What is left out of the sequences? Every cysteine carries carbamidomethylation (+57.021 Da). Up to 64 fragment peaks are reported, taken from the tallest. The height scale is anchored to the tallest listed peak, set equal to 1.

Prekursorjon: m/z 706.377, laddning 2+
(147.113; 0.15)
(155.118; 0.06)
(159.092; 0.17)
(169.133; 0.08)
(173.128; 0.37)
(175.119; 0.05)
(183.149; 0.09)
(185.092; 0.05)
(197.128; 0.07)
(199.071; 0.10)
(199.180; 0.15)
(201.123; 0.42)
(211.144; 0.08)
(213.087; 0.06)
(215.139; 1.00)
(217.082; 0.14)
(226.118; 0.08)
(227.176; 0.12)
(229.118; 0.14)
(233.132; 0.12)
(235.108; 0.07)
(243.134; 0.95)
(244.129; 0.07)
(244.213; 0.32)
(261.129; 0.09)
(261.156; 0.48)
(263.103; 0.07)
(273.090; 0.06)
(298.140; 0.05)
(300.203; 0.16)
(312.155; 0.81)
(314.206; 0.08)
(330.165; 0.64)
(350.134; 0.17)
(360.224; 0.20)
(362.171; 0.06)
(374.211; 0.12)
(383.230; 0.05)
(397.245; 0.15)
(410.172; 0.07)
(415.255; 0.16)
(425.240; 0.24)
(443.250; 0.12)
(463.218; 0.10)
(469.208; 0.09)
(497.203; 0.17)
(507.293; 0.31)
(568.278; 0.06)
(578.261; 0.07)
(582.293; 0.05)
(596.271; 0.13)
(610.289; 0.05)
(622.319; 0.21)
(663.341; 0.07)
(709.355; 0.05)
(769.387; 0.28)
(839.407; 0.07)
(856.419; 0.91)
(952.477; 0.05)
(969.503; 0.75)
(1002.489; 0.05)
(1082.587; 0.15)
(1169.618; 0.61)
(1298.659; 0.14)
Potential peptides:
1) IESIISFDFVNK [99%]
Modifications: none
Formula: C66H102N14O20
Theoretical neutral mass: 1410.7395 Da
Explained intensity: 79%
Protein match: Uncharacterized protein (EHI_178650, C4LUS9)
Measured neutral mass: 1410.739 Da
Residues the ladder does not order: none
Ions assigned:
  147.113 y1
  173.128 internal SI-CO
  199.071 internal ES-H2O
  199.180 internal II-CO
  201.123 internal SI
  215.139 a2
  217.082 internal ES
  227.176 internal II
  235.108 internal SF
  243.134 b2
  244.129 y2-NH3
  261.156 y2
  263.103 internal FD
  312.155 b3-H2O
  314.206 internal SII
  330.165 b3
  350.134 internal SFD
  360.224 y3
  362.171 internal DFV
  410.172 internal FDF
  415.255 a4
  425.240 b4-H2O
  443.250 b4
  463.218 internal ISFD
  497.203 internal SFDF
  507.293 y4
  622.319 y5
  769.387 y6
  856.419 y7
  952.477 y8-NH3
  969.503 y8
  1082.587 y9
  1169.618 y10
  1298.659 y11

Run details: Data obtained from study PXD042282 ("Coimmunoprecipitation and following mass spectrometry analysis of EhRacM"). The sample material stems from Entamoeba histolytica HM-1:IMSS. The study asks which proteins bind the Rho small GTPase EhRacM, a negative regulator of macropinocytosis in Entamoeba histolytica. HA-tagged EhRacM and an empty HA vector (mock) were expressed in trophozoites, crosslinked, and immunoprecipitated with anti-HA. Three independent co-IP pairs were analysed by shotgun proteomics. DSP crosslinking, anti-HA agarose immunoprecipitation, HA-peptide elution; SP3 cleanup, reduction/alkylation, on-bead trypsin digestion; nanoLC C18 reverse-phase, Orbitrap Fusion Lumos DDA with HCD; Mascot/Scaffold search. The sample: strain: HM-1:IMSS; material: trophozoites; genotype: empty vector (pEhEx-HA mock); treatment: DSP crosslinking; medium: BIS medium; extract: anti-HA co-immunoprecipitation eluate. Cleaved with trypsin. The instrument used was Orbitrap Fusion Lumos.